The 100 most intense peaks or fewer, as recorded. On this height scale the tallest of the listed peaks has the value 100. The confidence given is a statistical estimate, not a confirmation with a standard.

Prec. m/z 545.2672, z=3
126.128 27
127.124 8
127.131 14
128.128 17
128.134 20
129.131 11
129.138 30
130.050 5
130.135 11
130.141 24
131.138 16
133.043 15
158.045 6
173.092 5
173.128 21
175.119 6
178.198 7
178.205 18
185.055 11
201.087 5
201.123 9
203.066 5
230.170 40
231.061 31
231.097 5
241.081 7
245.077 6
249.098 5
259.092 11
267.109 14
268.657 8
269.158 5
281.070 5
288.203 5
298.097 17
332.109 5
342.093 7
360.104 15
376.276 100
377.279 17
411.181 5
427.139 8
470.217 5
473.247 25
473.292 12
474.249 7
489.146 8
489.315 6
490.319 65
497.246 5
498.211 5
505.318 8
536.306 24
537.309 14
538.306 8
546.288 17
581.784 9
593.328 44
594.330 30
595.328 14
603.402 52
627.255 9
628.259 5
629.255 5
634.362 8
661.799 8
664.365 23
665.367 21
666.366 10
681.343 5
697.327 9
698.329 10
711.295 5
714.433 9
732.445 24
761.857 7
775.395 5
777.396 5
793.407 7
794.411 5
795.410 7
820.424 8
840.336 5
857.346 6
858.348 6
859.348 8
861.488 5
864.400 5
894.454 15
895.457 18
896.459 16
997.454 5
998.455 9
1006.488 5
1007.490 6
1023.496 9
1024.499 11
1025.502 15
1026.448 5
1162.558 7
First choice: ISIC(+57.02)HETEAGC(+57.02)K(+229.16) - 99%
Modified residues: carbamidomethylation on C4, carbamidomethylation on C11 and a TMT 6/10/11-plex tag on K12
Chemical formula: C64[13C]4H113N18[15N]O23S2
Calculated monoisotopic mass: 1632.7803 Da
Mass error: -0.3 ppm
Matched intensity: 47%
Backbone bonds with an ion: 8 of 11
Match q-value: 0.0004
Neutral mass: 1632.780 Da
Residues whose order the peaks leave open: I1-S2, I3-H5
Marked peaks: reporter ion = 126.128 | reporter ion = 127.124 | reporter ion = 127.131 | reporter ion = 128.128 | reporter ion = 128.134 | reporter ion = 129.131 | reporter ion = 129.138 | reporter ion = 130.135 | reporter ion = 130.141 | reporter ion = 131.138 | imm(C(cam)) = 133.043 | a2 = 173.128 | b2 = 201.123 | whole tag = 230.170 | y2^2+ = 268.657 | y2^2+ isotope = 269.158 | y1 = 376.276 | y1 isotope = 377.279 | internal IC(+57.02)H = 411.181 | internal C(+57.02)HE = 427.139 | internal SIC(+57.02)H = 498.211 | y2 = 536.306 | y2 isotope = 537.309 | y3 = 593.328 | y3 isotope = 594.330 | y3 2nd isotope = 595.328 | y4 = 664.365 | y5-H2O = 775.395 | y5 = 793.407 | y5 isotope = 794.411 | y6 = 894.454 | y7 = 1023.496 | y7 isotope = 1024.499

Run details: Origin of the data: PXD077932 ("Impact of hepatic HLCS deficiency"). Taxonomy: Mus musculus. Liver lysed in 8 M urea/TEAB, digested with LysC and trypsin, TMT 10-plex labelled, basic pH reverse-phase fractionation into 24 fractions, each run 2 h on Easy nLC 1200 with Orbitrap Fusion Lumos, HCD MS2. Recorded for this sample: run type: fraction series; material: liver; genotype: Hlcs floxed; time: 24 h fasted; tmt mix: eGFP-injected control and iCre-injected Hlcs liver knockout; fraction: 11. Digestion: trypsin. Which instrument and fragmentation? Orbitrap Fusion Lumos and HCD.